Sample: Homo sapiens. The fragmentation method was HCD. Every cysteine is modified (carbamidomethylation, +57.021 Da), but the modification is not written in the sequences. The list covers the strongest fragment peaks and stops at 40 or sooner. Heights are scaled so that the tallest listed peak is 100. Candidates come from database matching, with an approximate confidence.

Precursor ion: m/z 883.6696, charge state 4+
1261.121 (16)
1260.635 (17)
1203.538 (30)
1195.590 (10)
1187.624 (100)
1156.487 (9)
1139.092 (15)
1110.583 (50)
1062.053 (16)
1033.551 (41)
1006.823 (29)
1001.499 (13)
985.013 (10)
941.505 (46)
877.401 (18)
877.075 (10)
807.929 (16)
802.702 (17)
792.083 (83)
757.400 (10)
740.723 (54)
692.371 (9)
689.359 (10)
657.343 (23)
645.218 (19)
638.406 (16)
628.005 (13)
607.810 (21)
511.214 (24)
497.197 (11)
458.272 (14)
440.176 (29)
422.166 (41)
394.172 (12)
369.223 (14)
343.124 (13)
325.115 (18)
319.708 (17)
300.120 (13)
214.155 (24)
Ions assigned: int. PDS = 300.120 | y5^2 = 319.708 | y3 = 369.223 | y11^2 = 607.810 | y18^3 = 628.005 | y5 = 638.406 | y12^2 = 657.343 | y20^3 = 689.359 | y22^3 = 740.723 | y14^2 = 757.400 | y24^3 = 792.083 | y15^2 = 807.929 | y18^2 = 941.505 | y19^2 = 985.013 | y20^2 = 1033.551 | y21^2 = 1062.053 | y22^2 = 1110.583 | y23^2 = 1139.092 | y24^2 = 1187.624
Top candidate: [Carbamyl]-QGSSPAPDSCQPGPGPSPGLTSIVSGTSEDLRPPR
Est. probability: 0.90
Modifications: carbamylation on the N-terminus | Elemental formula: C146H235N45O55S | Theoretical neutral mass: 3530.6696 Da | Error: -5.7 ppm | Share of listed intensity explained: 60% | Backbone bonds with an ion: 13 of 34 | From protein: Zinc finger protein 414 (ZNF414, Q96IQ9)